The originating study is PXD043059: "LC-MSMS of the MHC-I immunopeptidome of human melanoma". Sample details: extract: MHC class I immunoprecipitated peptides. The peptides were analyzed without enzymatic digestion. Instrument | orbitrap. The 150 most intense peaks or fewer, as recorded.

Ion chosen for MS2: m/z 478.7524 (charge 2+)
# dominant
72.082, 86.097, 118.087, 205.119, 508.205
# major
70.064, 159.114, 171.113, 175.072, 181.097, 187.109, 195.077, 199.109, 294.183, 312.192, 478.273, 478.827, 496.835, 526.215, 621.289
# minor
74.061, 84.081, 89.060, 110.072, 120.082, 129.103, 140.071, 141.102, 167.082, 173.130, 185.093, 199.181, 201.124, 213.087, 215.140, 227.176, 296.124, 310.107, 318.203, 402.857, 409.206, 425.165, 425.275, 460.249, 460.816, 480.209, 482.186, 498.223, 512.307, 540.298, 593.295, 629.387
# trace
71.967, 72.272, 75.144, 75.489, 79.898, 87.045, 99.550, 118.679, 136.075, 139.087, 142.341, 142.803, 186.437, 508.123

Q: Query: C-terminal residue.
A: V (valine).

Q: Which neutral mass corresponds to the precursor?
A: First m/z − 1.00728, then × 2: 955.490 Da.

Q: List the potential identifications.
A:
* [Gln->pyro-Glu]-QTDPTLLSV (confident, 99%)

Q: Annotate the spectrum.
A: imm P (70.064), imm V (72.082), imm T (74.061), imm L/I (86.097), y1 (118.087), PT-CO internal (171.113), LS-CO internal (173.130), PT-H2O internal (181.097), a2 (185.093), y2-H2O (187.109), b2-H2O (195.077), PT internal (199.109), LL-CO internal (199.181), LS internal (201.124), y2 (205.119), b2 (213.087), TL internal (215.140), LL internal (227.176), PTL-H2O internal (294.183), b3-H2O (310.107), PTL internal (312.192), y3 (318.203), b4 (425.165), PTLL internal (425.275), a5 (498.223), b5-H2O (508.205), PTLLS internal (512.307), b5 (526.215), b6-H2O (621.289), y6 (629.387)

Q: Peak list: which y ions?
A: y1, y2, y3 and y6.

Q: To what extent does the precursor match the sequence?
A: The theoretical m/z is 478.7504, which gives an error of +4.2 ppm.

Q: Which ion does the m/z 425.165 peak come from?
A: That peak, m/z 425.165, is b4: the first 4 residues (QTDP), charge 1+.